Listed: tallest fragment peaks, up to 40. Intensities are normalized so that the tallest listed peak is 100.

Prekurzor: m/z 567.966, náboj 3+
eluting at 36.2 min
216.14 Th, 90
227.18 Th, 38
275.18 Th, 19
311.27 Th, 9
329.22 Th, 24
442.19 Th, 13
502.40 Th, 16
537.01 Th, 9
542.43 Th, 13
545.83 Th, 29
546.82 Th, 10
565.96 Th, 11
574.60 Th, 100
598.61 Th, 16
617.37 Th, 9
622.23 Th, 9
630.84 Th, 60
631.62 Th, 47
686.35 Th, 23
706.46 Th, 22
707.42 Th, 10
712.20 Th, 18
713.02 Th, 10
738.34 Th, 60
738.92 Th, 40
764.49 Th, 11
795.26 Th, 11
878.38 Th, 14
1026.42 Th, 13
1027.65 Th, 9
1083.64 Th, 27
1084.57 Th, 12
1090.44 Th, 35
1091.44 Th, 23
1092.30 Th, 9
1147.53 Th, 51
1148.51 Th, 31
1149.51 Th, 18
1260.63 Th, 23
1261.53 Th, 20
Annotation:
275.18  y2 +KK
502.40  y4 +NL
617.37  y5 +D
764.49  y6 +M[+15.9949]
878.38  y7 +N
1090.44  y9 +PD
545.83  y9^2
1147.53  y10 +G
574.60  y10^2
1260.63  y11 +L
630.84  y11^2
738.34  y13^2 +SQ
795.26  y14^2 +I
227.18  b2 +II
442.19  b4 +SQ
1091.44  y9+i
1148.51  y10+i
1261.53  y11+i
Likeliest peptide: IISQLGPDNM[+15.9949]DNLKK, 99%
Formula: C72H124N20O25S
Calculated monoisotopic mass: 1700.8767 Da
Matched intensity: 55%
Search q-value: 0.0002
Neutral mass: 1700.876 Da
Residues the ladder does not order: S3-Q4, P7-D8, N12-L13

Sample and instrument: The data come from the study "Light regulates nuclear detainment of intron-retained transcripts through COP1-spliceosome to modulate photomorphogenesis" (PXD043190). This sample is of Arabidopsis thaliana origin. The sample: genotype: DCS6 overexpression (YFP tag); treatment: immunoprecipitation bait DCS6 (YFP tag). Digest: trypsin. Peptides were fragmented with HCD and the spectra were recorded on Orbitrap Fusion. The fragment scans are low resolution (about ±0.5 m/z).